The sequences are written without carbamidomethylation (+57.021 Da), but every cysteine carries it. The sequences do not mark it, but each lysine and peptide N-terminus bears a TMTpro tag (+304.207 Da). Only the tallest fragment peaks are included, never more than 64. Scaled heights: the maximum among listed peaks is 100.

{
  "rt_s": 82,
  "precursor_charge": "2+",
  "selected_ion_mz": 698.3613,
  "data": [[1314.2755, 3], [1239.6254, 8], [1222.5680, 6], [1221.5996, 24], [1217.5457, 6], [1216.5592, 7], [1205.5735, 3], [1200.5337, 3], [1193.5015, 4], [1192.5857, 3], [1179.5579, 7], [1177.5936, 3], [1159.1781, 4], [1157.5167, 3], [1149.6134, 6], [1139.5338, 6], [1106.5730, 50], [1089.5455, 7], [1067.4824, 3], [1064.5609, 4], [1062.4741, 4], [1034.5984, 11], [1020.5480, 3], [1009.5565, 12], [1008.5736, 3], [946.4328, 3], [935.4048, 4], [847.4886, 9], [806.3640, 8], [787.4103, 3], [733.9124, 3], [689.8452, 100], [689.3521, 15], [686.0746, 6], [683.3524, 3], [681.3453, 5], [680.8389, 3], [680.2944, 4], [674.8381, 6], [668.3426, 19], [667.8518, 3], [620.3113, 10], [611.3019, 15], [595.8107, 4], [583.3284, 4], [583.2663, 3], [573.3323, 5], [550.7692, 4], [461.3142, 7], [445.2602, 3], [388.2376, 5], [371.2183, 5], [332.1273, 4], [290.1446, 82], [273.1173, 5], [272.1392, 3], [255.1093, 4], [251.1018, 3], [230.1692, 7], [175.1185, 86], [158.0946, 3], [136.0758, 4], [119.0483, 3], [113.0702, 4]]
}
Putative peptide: RESVASGDDR
ID confidence: 98%
PTMs: only the fixed ones
Formula: C49[13C]7H95N17[15N]2O22
Error: +0.4 ppm
Bonds covered: 5 of 9
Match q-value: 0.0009
Protein: Microtubule-associated protein 1B (MAP1B, P46821)
Protein positions: 990-999
Species: Homo sapiens
Precursor neutral mass: 1394.708 Da
Residues whose order the peaks leave open: S3-A5, S6-D8
Marked peaks:
  158.0946 y_1-NH3
  175.1185 y_1
  273.1173 y_2-NH3
  290.1446 y_2
  461.3142 b_1
  573.3323 b_2-NH3
  611.3019 b_9++
  689.3521 precursor-H2O++
  689.8452 precursor-NH3++
  806.3640 y_8
  847.4886 b_5
  935.4048 y_9
  1089.5455 b_8-NH3
  1106.5730 b_8
  1221.5996 b_9

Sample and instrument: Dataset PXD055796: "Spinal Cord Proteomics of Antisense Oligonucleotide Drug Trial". Species: Homo sapiens. Conditions of this sample: run type: fraction series; material: spinal cord tissue; extract: high-pH reversed-phase peptide fraction; fraction: 25. Enzyme used for proteolysis: trypsin. Setup: Orbitrap Astral, HCD.